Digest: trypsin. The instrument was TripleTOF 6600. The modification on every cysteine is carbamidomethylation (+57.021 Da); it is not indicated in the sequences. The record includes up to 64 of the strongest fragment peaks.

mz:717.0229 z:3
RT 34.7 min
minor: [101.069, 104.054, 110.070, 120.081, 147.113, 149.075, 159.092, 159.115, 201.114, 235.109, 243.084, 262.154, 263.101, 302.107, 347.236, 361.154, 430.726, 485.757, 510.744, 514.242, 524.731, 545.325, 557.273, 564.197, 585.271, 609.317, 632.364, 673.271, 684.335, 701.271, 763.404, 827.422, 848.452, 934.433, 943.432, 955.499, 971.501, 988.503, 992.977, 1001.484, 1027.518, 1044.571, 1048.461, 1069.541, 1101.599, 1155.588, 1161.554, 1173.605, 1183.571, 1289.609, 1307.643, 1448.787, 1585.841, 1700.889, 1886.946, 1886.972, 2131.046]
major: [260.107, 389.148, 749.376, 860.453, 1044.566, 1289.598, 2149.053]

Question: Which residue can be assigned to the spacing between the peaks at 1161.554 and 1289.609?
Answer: Difference 128.055, in line with glutamine (Q) (residue mass 128.059).

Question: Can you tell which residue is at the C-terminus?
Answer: Lysine [K].

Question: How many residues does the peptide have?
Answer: 18 amino acid residues.

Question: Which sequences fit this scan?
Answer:
#1 FDWDHPLHLQPMSPTTVK (confidence 99%)

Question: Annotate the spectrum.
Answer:
imm(Q): 101.069
imm(M): 104.054
imm(H): 110.070
imm(F): 120.081
y1: 147.113
imm(W): 159.092
a2: 235.109
b2: 263.101
y8++: 430.726
y9-H2O++: 485.757
b8++: 524.731
y5: 545.325
y6: 632.364
a5: 673.271
b5: 701.271
y7: 763.404
y8: 860.453
b16-H2O++: 943.432
y9-NH3: 971.501
y9: 988.503
b17-H2O++: 992.977
y17++: 1001.484
b8: 1048.461
y10: 1101.599
b9: 1161.554
b10: 1289.609
y13: 1448.787
y14: 1585.841
y15: 1700.889
y16: 1886.946
prec: 2149.053

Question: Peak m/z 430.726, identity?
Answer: Ion y8++ is the peak at m/z 430.726: the last 8 residues (PMSPTTVK), charge 2+.

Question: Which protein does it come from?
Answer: UDP-glucose 6-dehydrogenase (CEY00_Acc30759, A0A2R6P9N1), residues 381 to 398 (other genes whose proteins hold it: 1).